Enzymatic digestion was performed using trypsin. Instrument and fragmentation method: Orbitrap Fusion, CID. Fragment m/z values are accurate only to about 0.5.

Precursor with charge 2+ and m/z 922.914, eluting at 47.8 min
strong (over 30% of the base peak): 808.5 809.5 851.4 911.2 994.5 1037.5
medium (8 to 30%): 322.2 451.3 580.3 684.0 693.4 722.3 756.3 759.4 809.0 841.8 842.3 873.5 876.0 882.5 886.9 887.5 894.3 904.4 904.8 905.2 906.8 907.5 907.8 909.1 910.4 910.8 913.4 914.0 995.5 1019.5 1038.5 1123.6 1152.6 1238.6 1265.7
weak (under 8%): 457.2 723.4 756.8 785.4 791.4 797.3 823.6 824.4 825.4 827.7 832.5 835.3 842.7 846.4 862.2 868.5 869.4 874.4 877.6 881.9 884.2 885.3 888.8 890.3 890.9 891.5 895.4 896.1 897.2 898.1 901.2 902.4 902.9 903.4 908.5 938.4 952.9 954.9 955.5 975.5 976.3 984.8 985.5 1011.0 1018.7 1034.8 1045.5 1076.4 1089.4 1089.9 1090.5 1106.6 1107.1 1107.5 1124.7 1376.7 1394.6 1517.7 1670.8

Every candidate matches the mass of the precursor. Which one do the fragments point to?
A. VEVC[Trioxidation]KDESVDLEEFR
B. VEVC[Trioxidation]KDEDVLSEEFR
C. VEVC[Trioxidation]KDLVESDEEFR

Selected: A, VEVC[Trioxidation]KDESVDLEEFR. b and y ion matches: 22 for A, 16 for B and 16 for C.

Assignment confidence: 90%
Matched peaks:
y2 322.2
y3 451.3
y4 580.3
y11(2+) 684.0
y5 693.4
b6 722.3
b6 isotope 723.4
y12(2+) 759.4
y6-17 791.4
y6 808.5
y13(2+) 809.0
b7 851.4
y14(2+) 873.5
y7 907.5
a8 910.4
precursor-18(2+) 914.0
b8 938.4
y8 994.5
y8 isotope 995.5
b9-18 1019.5
b9 1037.5
b9 isotope 1038.5
y9-17 1106.6
y9 1123.6
y9 isotope 1124.7
b10 1152.6
y10 1238.6
b11 1265.7
b12-18 1376.7
b12 1394.6
y12 1517.7
b14 1670.8